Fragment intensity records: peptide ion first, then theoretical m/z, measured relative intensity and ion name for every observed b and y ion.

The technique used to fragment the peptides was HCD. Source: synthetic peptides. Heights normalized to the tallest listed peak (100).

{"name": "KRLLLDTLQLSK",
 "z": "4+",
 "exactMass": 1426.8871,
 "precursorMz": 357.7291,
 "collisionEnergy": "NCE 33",
 "mz": [147.113, 174.118, 234.145, 256.189, 285.203, 312.731, 347.229, 370.245, 420.769, 459.269, 475.287, 477.311, 511.371, 624.456, 739.482, 840.530],
 "height": [54, 3, 100, 6, 4, 13, 43, 31, 21, 13, 14, 2, 12, 13, 19, 7],
 "assignment": ["y1", "y3++", "y2", "b4++", "b2", "b5++", "y3", "b6++", "b7++", "y8++", "y4", "b8++", "b4", "b5", "b6", "b7"]}

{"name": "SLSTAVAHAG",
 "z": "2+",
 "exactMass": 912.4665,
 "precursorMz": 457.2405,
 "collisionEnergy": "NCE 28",
 "mz": [147.076, 201.123, 284.135, 288.155, 313.666, 355.172, 357.182, 454.241, 525.278, 626.326, 713.358],
 "height": [2, 68, 32, 9, 2, 22, 3, 19, 30, 22, 100],
 "assignment": ["y2", "b2", "y3", "b3", "y7++", "y4", "y8++", "y5", "y6", "y7", "y8"]}

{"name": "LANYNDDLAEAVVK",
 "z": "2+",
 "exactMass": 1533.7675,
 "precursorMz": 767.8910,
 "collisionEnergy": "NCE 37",
 "mz": [147.113, 185.128, 246.181, 299.171, 345.250, 416.287, 462.235, 545.329, 616.366, 729.451, 806.332, 844.477, 959.504, 1073.547, 1236.611, 1350.654, 1421.691],
 "height": [50, 100, 70, 76, 33, 67, 8, 38, 54, 28, 4, 21, 25, 31, 10, 4, 2],
 "assignment": ["y1", "b2", "y2", "b3", "y3", "y4", "b4", "y5", "y6", "y7", "b7", "y8", "y9", "y10", "y11", "y12", "y13"]}

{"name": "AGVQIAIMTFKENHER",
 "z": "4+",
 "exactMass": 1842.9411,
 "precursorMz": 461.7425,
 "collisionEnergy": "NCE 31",
 "mz": [129.066, 175.119, 228.134, 304.162, 356.193, 397.857, 406.704, 441.220, 459.231, 469.277, 480.238, 530.762, 540.314, 555.263, 596.282, 652.824, 684.306, 688.343, 744.885, 808.914, 812.401, 959.469, 1060.517, 1191.557],
 "height": [14, 28, 25, 7, 16, 5, 21, 5, 5, 11, 30, 56, 11, 16, 100, 36, 37, 45, 13, 5, 31, 16, 15, 9],
 "assignment": ["b2", "y1", "b3", "y2", "b4", "y9+++", "y6++", "y3", "y11+++", "b5", "y7++", "y8++", "b6", "y4", "y9++", "y10++", "y5", "y11++", "y12++", "y13++", "y6", "y7", "y8", "y9"]}

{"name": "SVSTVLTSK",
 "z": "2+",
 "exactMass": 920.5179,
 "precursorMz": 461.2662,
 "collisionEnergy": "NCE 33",
 "mz": [147.113, 187.108, 234.145, 274.140, 335.193, 448.277, 547.345, 648.393, 735.425, 834.493],
 "height": [33, 45, 19, 3, 38, 30, 21, 14, 100, 2],
 "assignment": ["y1", "b2", "y2", "b3", "y3", "y4", "y5", "y6", "y7", "y8"]}

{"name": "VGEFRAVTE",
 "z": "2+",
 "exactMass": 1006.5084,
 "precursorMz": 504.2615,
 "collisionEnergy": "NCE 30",
 "mz": [148.060, 157.097, 249.108, 286.140, 330.677, 430.735, 575.315, 589.309, 660.346, 722.383, 759.415, 851.426, 860.462, 908.447],
 "height": [38, 21, 68, 16, 6, 4, 10, 4, 21, 30, 61, 31, 24, 100],
 "assignment": ["y1", "b2", "y2", "b3", "b6++", "b8++", "y5", "b5", "b6", "y6", "b7", "y7", "b8", "y8"]}

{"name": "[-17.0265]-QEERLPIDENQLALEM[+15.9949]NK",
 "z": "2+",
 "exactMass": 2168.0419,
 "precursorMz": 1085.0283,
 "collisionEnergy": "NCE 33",
 "mz": [147.113, 261.156, 370.124, 408.191, 526.226, 537.234, 604.283, 639.310, 650.318, 668.312, 721.355, 724.854, 760.373, 834.439, 849.446, 881.436, 964.473, 964.991, 1076.541, 1093.516, 1205.583, 1207.559, 1320.610, 1335.618, 1448.702, 1519.739, 1530.747, 1632.823, 1761.865],
 "height": [15, 42, 3, 45, 28, 31, 8, 38, 25, 38, 21, 20, 6, 5, 37, 5, 100, 4, 15, 24, 9, 20, 3, 42, 33, 43, 4, 29, 24],
 "assignment": ["y1", "y2", "b3", "y3", "b4", "y4", "b10++", "b5", "y5", "b11++", "y6", "b12++", "b13++", "y7", "b7", "b15++", "b8", "y16++", "y9", "b9", "y10", "b10", "y11", "b11", "b12", "b13", "y13", "b14", "b15"]}

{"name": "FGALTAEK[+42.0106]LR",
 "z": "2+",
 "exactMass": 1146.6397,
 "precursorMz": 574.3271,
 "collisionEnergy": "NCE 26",
 "mz": [175.119, 205.097, 276.134, 288.203, 380.222, 389.218, 436.764, 458.309, 490.266, 561.303, 587.351, 658.388, 759.436, 860.451, 872.520, 943.557, 1000.579],
 "height": [5, 26, 59, 4, 3, 9, 5, 9, 5, 2, 23, 49, 100, 1, 26, 9, 12],
 "assignment": ["y1", "b2", "b3", "y2", "y6++", "b4", "y7++", "y3", "b5", "b6", "y4", "y5", "y6", "b8", "y7", "y8", "y9"]}

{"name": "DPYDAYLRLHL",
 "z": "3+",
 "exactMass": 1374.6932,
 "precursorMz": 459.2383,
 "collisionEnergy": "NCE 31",
 "mz": [132.102, 213.087, 269.161, 376.150, 382.245, 407.750, 443.269, 500.782, 538.346, 582.314, 630.840, 651.430, 814.493, 885.531, 1000.557, 1163.621],
 "height": [23, 25, 15, 21, 7, 18, 51, 100, 17, 81, 13, 40, 21, 26, 24, 3],
 "assignment": ["y1", "b2", "y2", "b3", "y3", "y6++", "y7++", "y8++", "y4", "y9++", "y10++", "y5", "y6", "y7", "y8", "y9"]}

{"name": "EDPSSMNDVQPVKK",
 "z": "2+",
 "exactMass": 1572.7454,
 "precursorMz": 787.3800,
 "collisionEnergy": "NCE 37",
 "mz": [147.113, 245.077, 275.208, 374.276, 471.329, 516.194, 599.388, 616.819, 665.345, 698.456, 813.483, 927.526, 1058.566, 1145.598, 1232.630, 1329.683],
 "height": [19, 12, 43, 8, 100, 2, 6, 4, 11, 16, 14, 23, 11, 20, 18, 4],
 "assignment": ["y1", "b2", "y2", "y3", "y4", "b5", "y5", "y11++", "y12++", "y6", "y7", "y8", "y9", "y10", "y11", "y12"]}